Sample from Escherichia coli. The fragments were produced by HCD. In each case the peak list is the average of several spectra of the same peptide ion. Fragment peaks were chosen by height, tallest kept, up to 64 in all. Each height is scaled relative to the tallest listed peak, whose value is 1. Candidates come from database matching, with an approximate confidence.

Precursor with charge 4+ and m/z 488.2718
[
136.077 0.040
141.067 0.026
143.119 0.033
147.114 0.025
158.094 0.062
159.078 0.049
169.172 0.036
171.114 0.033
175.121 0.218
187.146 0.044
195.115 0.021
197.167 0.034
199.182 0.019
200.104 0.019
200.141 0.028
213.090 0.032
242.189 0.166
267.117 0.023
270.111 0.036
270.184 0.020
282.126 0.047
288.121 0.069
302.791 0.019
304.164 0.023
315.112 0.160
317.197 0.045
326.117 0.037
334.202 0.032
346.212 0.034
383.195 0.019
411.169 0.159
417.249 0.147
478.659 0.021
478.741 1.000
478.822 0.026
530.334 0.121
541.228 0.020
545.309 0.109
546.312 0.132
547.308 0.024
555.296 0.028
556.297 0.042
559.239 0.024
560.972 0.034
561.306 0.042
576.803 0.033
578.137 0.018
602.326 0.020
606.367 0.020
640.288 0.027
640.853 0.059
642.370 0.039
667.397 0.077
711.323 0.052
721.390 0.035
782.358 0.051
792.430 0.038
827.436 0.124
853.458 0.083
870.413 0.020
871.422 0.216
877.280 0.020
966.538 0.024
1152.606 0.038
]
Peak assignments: 175.121 (y1 +R), 304.164 (y2 +E), 417.249 (y3 +L), 530.334 (y4 +I), 667.397 (y5 +H), 334.202 (y5(2+)), 853.458 (y7 +GE), 966.538 (y8 +L), 1152.606 (y10 +DA), 576.803 (y10(2+)), 640.853 (y11(2+) +K), 560.972 (y14(3+) +ET(+57.02)I), 270.184 (b3 +VLG), 158.094 (y1-17), 242.189 (a3), 561.306 (y14(3+)+i)
Rank 1: VLGET(+57.02)IKDALGEHILER (very high, 99%)
Mods: carbamidomethylation on T5 | Formula: C85H144N24O28 | Calculated monoisotopic mass: 1949.0582 Da | Bond coverage: 10 of 16 | From protein: Phosphoenolpyruvate carboxylase (ppc, P00864) | Position in protein: 18-34 | Species: Escherichia coli | Stretches of unproven order: V1-G3, E4-I6, D8-A9, G11-E12